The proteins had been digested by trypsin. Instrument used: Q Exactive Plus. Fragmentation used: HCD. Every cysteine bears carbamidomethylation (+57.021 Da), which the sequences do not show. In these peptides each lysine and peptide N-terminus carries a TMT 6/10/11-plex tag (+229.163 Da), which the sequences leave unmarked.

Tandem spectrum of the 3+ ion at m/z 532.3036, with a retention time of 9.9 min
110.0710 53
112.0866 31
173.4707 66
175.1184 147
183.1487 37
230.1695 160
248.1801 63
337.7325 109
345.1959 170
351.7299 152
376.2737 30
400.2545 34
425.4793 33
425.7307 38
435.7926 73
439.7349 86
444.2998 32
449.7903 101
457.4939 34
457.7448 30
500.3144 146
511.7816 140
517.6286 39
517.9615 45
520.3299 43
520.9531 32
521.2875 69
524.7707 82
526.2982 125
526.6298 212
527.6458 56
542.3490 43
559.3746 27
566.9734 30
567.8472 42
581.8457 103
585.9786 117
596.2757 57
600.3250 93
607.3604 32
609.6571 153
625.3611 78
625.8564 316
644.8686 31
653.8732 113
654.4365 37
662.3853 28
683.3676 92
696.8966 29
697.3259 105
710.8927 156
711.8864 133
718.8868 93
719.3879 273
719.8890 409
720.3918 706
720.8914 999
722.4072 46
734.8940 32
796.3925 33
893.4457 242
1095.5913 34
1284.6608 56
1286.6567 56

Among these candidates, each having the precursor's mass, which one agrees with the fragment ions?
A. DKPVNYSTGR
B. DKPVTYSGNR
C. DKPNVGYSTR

Best fit: B
Ion types: b and y; matched: 10 for A, 15 for B and 8 for C.

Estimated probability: 0.99
Fragment annotation:
625.8564  y9^2
893.4457  y8
526.6298  parent-NH3^3
345.1959  b1
230.1695  tag ion
710.8927  b9^2
351.7299  b2^2
175.1184  y1
500.3144  b5^2
526.2982  parent-H2O^3
653.8732  b8^2
697.3259  y6
581.8457  b6^2
449.7903  b4^2
625.3611  b7^2
596.2757  y5
400.2545  b3^2
796.3925  y7
644.8686  b8-H2O^2
112.0866  R-NH3 immonium